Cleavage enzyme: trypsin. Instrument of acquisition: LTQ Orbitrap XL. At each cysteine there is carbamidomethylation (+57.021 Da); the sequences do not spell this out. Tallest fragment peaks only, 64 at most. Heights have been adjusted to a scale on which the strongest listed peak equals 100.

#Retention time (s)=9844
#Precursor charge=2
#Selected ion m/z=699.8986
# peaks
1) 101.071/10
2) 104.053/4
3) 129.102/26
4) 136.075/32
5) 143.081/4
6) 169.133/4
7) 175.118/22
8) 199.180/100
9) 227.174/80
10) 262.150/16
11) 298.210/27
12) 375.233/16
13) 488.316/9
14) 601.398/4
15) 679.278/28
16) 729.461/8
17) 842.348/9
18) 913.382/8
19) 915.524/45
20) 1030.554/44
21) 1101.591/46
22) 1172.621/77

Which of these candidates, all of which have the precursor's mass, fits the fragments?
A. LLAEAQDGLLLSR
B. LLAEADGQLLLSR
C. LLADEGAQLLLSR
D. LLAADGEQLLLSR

Which one? D, LLAADGEQLLLSR.

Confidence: high, 99%
Assignments:
  199.18 a2
  227.17 b2
  1172.62 y11
  1101.59 y10
  915.52 y8
  1030.55 y9
  298.21 b3
  175.12 y1
  375.23 y3
  262.15 y2
  101.07 imm. Q
  488.32 y4
  729.46 y6
  143.08 AA internal
  601.40 y5